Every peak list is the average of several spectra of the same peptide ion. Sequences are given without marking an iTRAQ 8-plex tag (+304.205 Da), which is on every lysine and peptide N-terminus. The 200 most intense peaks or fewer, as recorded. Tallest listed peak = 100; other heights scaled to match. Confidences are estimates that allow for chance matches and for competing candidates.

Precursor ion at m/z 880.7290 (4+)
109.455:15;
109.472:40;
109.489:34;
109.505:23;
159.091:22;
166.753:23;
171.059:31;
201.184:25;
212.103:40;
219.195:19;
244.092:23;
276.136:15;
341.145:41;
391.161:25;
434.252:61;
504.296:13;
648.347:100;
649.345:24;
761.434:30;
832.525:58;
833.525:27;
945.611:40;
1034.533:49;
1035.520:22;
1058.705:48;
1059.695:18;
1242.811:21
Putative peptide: EVDIGTDPNEVFQDVEWAILIGAKPR
Confidence in the match: 90%
Other contenders: none found
Modified residues: only the fixed ones
Elemental formula: C145[13C]14H251N39[15N]2O48
Theoretical neutral mass: 3518.8871 Da
Share of listed intensity explained: 75%
From protein: Malate dehydrogenase [NADP], chloroplastic (At5g58330, Q8H1E2)
Residues: 162-187
Taxon: Arabidopsis thaliana
Marked peaks:
159.09  Imm-W
212.10  internal PN
244.09  internal NE
276.14  internal FQ
341.15  internal PNE
391.16  internal FQD
434.25  b1+
648.35  b3+
649.35  b3+ iso1
761.43  b4+
832.53  y5+
833.53  y5+ iso1
945.61  y6+
1034.53  b7+
1035.52  b7+ iso1
1058.71  y7+
1059.70  y7+ iso1
1242.81  y9+

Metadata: The analysed material came from Arabidopsis thaliana. Spectra were acquired by HCD fragmentation.